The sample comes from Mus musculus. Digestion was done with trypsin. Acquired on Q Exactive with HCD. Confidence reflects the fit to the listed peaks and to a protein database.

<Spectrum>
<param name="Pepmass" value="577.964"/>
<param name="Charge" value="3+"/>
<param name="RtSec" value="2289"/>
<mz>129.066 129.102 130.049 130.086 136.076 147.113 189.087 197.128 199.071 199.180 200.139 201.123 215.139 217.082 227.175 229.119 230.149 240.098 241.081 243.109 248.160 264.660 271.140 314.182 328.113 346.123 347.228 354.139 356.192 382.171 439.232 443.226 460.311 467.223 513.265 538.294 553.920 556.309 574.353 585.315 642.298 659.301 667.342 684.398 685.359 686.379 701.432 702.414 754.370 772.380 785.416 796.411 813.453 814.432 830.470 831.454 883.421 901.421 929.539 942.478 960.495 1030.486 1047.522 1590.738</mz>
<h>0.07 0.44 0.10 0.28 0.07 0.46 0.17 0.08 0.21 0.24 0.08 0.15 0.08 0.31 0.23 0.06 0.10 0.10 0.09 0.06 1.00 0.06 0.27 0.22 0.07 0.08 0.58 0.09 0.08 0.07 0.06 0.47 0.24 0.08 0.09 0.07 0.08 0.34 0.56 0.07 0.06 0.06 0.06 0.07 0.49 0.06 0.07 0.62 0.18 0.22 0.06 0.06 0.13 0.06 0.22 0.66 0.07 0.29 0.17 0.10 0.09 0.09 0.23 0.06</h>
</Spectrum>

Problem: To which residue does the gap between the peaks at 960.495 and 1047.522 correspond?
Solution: Difference 87.027, in line with serine (S) (residue mass 87.032).

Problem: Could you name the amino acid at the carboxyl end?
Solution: Lysine [K].

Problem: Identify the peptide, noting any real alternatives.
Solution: {"AK[+114.0429]EIESEEQNLVTK": 0.99}

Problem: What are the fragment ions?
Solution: [(248.160, "y2"), (831.454, "y7"), (702.414, "y6"), (347.228, "y3"), (574.353, "y5"), (685.359, "b5"), (443.226, "b3"), (147.113, "y1"), (129.102, "y1-H2O"), (556.309, "b4"), (217.082, "int ES"), (901.421, "b7"), (130.086, "y1-NH3"), (460.311, "y4"), (1047.522, "y9"), (314.182, "b2"), (772.380, "b6"), (199.071, "int ES-H2O"), (754.370, "b6-H2O"), (189.087, "int ES-CO"), (201.123, "int VT"), (813.453, "y7-H2O"), (230.149, "y2-H2O"), (942.478, "y8-H2O"), (960.495, "y8"), (356.192, "int QNL"), (346.123, "int ESE"), (883.421, "b7-H2O"), (328.113, "int ESE-H2O"), (684.398, "y6-H2O"), (538.294, "b4-H2O"), (667.342, "b5-H2O"), (243.109, "int QN"), (814.432, "y7-NH3")]

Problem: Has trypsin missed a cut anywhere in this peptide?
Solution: No missed sites.

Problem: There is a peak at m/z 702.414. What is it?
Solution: mz=702.414; ion=y6; description=the last 6 residues (QNLVTK), charge 1+

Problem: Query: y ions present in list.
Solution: y1, y2, y3, y4, y5, y6, y7, y8 and y9.